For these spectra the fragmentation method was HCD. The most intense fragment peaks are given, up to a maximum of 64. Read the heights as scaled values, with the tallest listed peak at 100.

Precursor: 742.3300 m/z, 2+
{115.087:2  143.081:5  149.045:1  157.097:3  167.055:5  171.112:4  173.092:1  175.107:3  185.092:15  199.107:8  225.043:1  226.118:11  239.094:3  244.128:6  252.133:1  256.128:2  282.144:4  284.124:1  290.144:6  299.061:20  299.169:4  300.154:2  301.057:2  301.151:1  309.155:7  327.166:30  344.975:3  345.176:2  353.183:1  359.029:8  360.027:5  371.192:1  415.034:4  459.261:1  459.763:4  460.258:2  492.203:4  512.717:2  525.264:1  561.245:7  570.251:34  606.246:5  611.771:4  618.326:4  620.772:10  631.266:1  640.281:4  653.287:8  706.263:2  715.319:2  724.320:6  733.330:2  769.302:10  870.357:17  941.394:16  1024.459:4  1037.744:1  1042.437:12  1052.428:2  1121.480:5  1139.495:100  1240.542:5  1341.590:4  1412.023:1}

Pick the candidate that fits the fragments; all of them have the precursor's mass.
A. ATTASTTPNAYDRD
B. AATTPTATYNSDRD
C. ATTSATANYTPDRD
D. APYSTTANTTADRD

Select B (AATTPTATYNSDRD). How many b and y ions does each candidate match? 5 for A, 15 for B, 2 for C and 1 for D.

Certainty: 0.90
Fragment assignments: y2 at 290.14 | y4 at 492.20 | y5 at 606.25 | y6 at 769.30 | y7 at 870.36 | y8 at 941.39 | y9 at 1042.44 | y10 at 1139.50 | y10(2+) at 570.25 | y11 at 1240.54 | y11(2+) at 620.77 | y12 at 1341.59 | b2 at 143.08 | b3 at 244.13 | b4 at 345.18 | y9-18(2+) at 512.72 | y10-18 at 1121.48 | y10-18(2+) at 561.25 | y11-18(2+) at 611.77 | b3-18 at 226.12 | b4-18 at 327.17 | b6-18 at 525.26 | a2 at 115.09 | prec-18(2+) at 733.33 | int(TP-28) at 171.11 | int(AT) at 173.09 | int(TP) at 199.11 | int(TTP-18) at 282.14 | int(TTP) at 300.15 | int(ATTP) at 371.19